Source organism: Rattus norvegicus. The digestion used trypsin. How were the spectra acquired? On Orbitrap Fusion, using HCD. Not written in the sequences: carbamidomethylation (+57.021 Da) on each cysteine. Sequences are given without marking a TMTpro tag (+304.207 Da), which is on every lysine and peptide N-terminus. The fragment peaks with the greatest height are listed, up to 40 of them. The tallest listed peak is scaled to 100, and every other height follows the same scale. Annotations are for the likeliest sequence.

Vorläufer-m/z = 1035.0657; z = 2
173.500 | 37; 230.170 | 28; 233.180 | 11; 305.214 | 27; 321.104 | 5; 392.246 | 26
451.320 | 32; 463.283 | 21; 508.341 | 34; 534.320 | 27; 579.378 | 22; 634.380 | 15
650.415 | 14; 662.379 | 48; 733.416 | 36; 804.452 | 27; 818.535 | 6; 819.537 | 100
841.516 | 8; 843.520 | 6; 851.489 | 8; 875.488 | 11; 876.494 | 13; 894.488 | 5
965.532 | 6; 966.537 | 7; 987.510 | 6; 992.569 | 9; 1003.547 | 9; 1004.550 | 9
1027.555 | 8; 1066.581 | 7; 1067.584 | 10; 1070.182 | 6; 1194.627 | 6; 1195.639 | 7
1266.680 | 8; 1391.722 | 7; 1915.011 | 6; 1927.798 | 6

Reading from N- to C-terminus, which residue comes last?
Lysine, K.

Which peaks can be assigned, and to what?
451.320 [y1 +K]; 508.341 [y2 +G]; 579.378 [y3 +A]; 650.415 [y4 +A]; 851.489 [y6 +SN]; 965.532 [y7 +N]; 1066.581 [y8 +T]; 392.246 [b1 +S]; 463.283 [b2 +A]; 534.320 [b3 +A]; 662.379 [b4 +Q]; 733.416 [b5 +A]; 804.452 [b6 +A]; 875.488 [b7 +A]; 1003.547 [b8 +Q]; 634.380 [a4]; 305.214 [cleaved tag]; 966.537 [y7 iso1]; 1004.550 [b8 iso1]

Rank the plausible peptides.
{"SAAQAAAQTNSNAAGK": "high, 99%"}

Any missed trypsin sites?
Zero missed sites.

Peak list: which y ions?
y1, y2, y3, y4, y6, y7 and y8.

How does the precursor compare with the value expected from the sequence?
+0.5 ppm, based on a calculated m/z of 1035.0652.

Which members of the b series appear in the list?
b1, b2, b3, b4, b5, b6, b7 and b8.